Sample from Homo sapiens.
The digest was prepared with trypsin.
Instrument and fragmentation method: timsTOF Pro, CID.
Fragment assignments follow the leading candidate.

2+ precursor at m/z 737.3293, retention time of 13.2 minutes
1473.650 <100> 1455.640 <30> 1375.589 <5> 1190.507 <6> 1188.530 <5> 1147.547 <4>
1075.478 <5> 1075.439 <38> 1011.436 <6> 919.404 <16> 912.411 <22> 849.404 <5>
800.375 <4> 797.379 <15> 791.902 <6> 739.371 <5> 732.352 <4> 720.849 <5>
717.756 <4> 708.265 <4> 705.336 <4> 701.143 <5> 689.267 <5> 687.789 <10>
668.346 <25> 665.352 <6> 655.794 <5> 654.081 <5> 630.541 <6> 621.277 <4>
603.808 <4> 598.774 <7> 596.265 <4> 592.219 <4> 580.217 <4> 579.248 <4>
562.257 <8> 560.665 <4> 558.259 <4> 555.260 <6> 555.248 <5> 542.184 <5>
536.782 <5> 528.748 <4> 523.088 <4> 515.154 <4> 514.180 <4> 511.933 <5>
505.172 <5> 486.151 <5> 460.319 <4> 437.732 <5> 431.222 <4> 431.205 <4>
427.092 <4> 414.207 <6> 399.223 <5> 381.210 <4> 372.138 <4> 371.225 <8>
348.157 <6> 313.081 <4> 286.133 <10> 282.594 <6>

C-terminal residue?
Lysine (K)

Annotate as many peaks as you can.
ALM[Dioxidation] internal	348.16
a4	371.23
b4-18	381.21
b4	399.22
y4	555.26
b5	562.26
y10-18(2+)	621.28
y5	668.35
y11(2+)	687.79
parent-64(2+)	705.34
y6	797.38
y7	912.41
b8	919.40
y8	1075.44
y9	1188.53
parent	1473.65

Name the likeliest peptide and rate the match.
1) VDALM[Dioxidation]DEINFM[Oxidation]K	strong, 90%

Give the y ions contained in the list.
y4, y5, y6, y7, y8, y9 and y11.

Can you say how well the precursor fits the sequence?
The theoretical value, m/z 737.3336, yields a relative error of -5.9 ppm.

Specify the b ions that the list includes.
b4, b5 and b8.

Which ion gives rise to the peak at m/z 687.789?
m/z 687.789: y11(2+), the last 11 residues (DALMDEINFMK), charge 2+.